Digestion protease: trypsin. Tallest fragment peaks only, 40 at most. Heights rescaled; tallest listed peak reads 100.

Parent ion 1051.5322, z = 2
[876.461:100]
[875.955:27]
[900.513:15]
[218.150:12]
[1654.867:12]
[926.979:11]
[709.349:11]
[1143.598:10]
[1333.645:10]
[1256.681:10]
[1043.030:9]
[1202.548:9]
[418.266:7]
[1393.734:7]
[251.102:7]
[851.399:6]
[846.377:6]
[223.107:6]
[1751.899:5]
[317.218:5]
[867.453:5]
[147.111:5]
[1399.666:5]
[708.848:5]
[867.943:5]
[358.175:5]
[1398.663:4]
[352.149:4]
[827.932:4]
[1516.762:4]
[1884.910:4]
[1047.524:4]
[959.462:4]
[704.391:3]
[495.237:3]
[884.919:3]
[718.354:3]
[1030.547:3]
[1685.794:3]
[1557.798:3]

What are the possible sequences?
SYTPPYHLNEPVTNATVAK [0.99]

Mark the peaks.
147.111 y1, 218.150 y2, 317.218 y3, 418.266 y4, 704.391 y7, 900.513 y9, 1143.598 y11, 1256.681 y12, 1393.734 y13, 875.955 y16^2, 251.102 b2, 352.149 b3, 846.377 b7, 959.462 b8, 1202.548 b10, 1398.663 b12, 1884.910 b17, 884.919 b16-17^2, 223.107 a2, 358.175 int(PPY), 495.237 int(PPYH), 1399.666 b12 iso1